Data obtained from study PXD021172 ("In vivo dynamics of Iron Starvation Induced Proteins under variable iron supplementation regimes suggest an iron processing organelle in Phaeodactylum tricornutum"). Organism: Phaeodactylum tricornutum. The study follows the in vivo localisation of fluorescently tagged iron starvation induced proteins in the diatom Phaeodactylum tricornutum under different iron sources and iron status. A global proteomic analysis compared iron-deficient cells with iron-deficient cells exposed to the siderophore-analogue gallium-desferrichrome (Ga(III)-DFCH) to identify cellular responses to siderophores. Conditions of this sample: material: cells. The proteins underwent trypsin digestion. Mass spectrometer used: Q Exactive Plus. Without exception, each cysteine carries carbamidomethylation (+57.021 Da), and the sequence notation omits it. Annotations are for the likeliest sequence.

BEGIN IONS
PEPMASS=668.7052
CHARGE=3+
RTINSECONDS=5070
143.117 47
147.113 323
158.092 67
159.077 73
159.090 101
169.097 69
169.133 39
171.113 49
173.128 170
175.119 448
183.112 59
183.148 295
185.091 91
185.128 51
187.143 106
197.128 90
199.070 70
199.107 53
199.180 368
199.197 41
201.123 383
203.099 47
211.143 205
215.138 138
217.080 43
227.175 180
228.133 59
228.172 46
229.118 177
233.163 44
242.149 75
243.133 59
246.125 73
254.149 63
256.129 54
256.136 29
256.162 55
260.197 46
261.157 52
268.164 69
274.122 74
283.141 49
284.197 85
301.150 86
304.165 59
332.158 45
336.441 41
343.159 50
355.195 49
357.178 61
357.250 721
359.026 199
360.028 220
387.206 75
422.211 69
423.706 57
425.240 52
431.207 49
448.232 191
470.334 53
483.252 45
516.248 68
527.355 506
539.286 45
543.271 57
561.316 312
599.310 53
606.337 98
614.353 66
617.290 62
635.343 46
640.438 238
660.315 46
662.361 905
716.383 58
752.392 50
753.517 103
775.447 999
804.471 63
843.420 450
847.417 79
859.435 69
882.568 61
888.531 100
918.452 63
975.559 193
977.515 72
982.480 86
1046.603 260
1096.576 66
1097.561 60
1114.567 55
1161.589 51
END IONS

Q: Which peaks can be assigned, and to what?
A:
m/z 357.250: y3
m/z 527.355: y5
m/z 199.180: a2
m/z 147.113: y1
m/z 640.438: y6
m/z 227.175: b2
m/z 753.517: y7
m/z 284.197: internal LLG
m/z 387.206: b3
m/z 268.164: internal GLP
m/z 859.435: b7-H2O
m/z 516.248: internal LCLE
m/z 882.568: y8
m/z 470.334: y4
m/z 260.197: y2

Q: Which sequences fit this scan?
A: ILCLETFTGSELLGLPLK (confident, 99%)